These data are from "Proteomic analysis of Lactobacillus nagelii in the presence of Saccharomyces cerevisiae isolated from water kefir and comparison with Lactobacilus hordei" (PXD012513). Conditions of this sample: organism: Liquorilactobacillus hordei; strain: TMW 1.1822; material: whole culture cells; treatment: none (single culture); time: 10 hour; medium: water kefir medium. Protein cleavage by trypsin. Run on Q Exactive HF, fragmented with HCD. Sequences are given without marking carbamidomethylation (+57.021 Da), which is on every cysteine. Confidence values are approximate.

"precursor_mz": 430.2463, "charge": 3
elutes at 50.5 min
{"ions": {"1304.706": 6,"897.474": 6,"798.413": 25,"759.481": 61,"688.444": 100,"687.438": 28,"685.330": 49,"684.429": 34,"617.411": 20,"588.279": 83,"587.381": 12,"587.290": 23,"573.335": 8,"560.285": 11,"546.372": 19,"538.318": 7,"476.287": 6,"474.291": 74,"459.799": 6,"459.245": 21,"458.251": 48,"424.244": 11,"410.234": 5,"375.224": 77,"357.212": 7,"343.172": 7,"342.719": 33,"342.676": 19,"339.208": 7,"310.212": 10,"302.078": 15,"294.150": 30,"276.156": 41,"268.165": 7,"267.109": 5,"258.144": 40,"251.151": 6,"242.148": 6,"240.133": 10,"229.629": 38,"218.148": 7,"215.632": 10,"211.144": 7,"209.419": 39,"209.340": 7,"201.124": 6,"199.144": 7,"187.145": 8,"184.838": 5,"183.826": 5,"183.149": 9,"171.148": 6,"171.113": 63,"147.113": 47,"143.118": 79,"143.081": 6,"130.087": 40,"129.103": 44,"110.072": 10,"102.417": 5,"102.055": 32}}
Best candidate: QPLHEPLVVEK [0.99]
Modifications: none | Error: -1.3 ppm | Intensity explained: 61% | Bond coverage: 7 of 10 | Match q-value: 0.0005 | Protein match: ATP synthase subunit alpha (atpA, A0A3S6QPP2) | Measured neutral mass: 1287.717 Da | Order not shown by the fragments: Q1-L3, H4-E5
Fragment annotation: y1 (147.113) | y2 (276.156) | y3 (375.224) | y4 (474.291) | y5 (587.381) | y6 (684.429) | y6^2+ (342.719) | b3 (339.208) | y1-18 (129.103) | y1-17 (130.087) | y2-18 (258.144) | y3-18 (357.212) | b4-18 (458.251) | b4-18^2+ (229.629) | b5-18 (587.290) | b5-17 (588.279) | b5-18^2+ (294.150) | b6-17 (685.330) | b6-18^2+ (342.676) | b6-17^2+ (343.172) | b7-17 (798.413) | b8-17 (897.474) | p-18^3+ (424.244) | int(VV-28) (171.148) | int(PL-28) (183.149) | int(VV) (199.144) | int(PL) (211.144) | int(LH) (251.151) | int(HE) (267.109) | int(PLV) (310.212) | E immonium (102.055) | H immonium (110.072)